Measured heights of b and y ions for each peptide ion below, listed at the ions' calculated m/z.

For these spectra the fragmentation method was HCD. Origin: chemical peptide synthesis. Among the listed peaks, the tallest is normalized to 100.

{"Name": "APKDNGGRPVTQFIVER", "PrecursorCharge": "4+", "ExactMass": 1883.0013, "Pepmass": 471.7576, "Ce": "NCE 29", "Mz": [169.097, 175.119, 202.119, 258.661, 297.192, 304.162, 332.195, 365.196, 398.707, 403.230, 412.219, 496.767, 516.314, 526.262, 544.809, 547.291, 572.644, 604.995, 611.320, 622.859, 651.370, 663.382, 679.881, 684.855, 736.902, 741.397, 791.441, 794.416, 796.406, 858.463], "rel_int": [7, 18, 3, 5, 3, 15, 3, 3, 3, 100, 3, 20, 54, 3, 2, 27, 4, 19, 73, 8, 5, 35, 4, 36, 4, 4, 2, 9, 2, 2], "ann": ["b_2", "y_1", "y_3^2", "y_4^2", "b_3", "y_2", "y_5^2", "b_11^3", "b_8^2", "y_3", "b_4", "b_10^2", "y_4", "b_5", "y_9^2", "b_11^2", "y_15^3", "y_16^3", "b_12^2", "y_10^2", "y_11^2", "y_5", "y_12^2", "b_13^2", "y_13^2", "b_14^2", "y_6", "y_14^2", "b_8", "y_15^2"]}

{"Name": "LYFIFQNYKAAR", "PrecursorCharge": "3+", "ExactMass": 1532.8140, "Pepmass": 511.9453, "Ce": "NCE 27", "Mz": [175.119, 246.156, 277.155, 317.193, 361.701, 424.223, 425.730, 445.288, 499.264, 537.307, 555.806, 608.352, 629.341, 710.872, 722.394, 850.453, 997.521, 1110.605], "rel_int": [2, 1, 18, 3, 1, 5, 4, 3, 45, 1, 29, 3, 100, 18, 8, 7, 13, 1], "ann": ["y_1", "y_2", "b_2", "y_3", "y_6^2", "b_3", "y_7^2", "y_4", "y_8^2", "b_4", "y_9^2", "y_5", "y_10^2", "y_11^2", "y_6", "y_7", "y_8", "y_9"]}

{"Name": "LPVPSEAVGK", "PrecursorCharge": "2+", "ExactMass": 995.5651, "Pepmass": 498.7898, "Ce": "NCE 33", "Mz": [147.113, 204.134, 211.144, 303.203, 310.213, 344.187, 374.240, 393.721, 442.248, 503.282, 590.314, 687.367, 786.436, 883.488], "rel_int": [13, 6, 43, 4, 7, 21, 3, 2, 10, 6, 5, 100, 14, 7], "ann": ["y_1", "y_2", "b_2", "y_3", "b_3", "y_7^2", "y_4", "y_8^2", "y_9^2", "y_5", "y_6", "y_7", "y_8", "y_9"]}

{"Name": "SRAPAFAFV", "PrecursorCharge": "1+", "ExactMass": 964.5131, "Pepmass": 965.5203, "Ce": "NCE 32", "Mz": [244.140, 265.155, 315.178, 483.260, 483.267, 630.336, 651.350, 701.373, 722.387, 848.441], "rel_int": [76, 29, 100, 23, 23, 19, 66, 34, 32, 37], "ann": ["b_2", "y_2", "b_3", "y_4", "b_5", "b_6", "y_6", "b_7", "y_7", "b_8"]}

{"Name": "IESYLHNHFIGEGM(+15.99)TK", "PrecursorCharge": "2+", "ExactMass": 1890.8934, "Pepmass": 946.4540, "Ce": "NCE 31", "Mz": [243.134, 248.160, 452.217, 638.281, 743.372, 751.365, 781.875, 825.391, 857.415, 994.474, 1141.542, 1149.536, 1254.627, 1286.595, 1440.691, 1497.712], "rel_int": [37, 34, 32, 100, 40, 37, 24, 41, 27, 31, 72, 43, 74, 75, 29, 28], "ann": ["b_2", "y_2", "y_4", "y_6", "b_6", "y_7", "y_13^2", "y_14^2", "b_7", "b_8", "b_9", "y_10", "b_10", "y_11", "b_12", "b_13"]}

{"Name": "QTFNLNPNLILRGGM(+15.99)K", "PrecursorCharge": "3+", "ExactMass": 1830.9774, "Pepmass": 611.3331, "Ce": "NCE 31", "Mz": [147.113, 230.114, 351.170, 377.182, 395.734, 408.191, 452.276, 509.297, 557.824, 564.292, 614.845, 671.387, 677.376, 718.352, 728.409, 790.460, 801.943, 843.443, 852.467, 903.544, 1017.587, 1114.640, 1228.683], "rel_int": [7, 9, 1, 2, 4, 2, 3, 2, 100, 6, 40, 16, 21, 2, 15, 20, 19, 5, 3, 13, 7, 22, 3], "ann": ["y_1", "b_2", "y_3", "b_3", "y_7^2", "y_4", "y_8^2", "y_9^2", "y_10^2", "y_5", "y_11^2", "y_12^2", "y_6", "b_6", "y_13^2", "y_7", "y_14^2", "b_15^2", "y_15^2", "y_8", "y_9", "y_10", "y_11"]}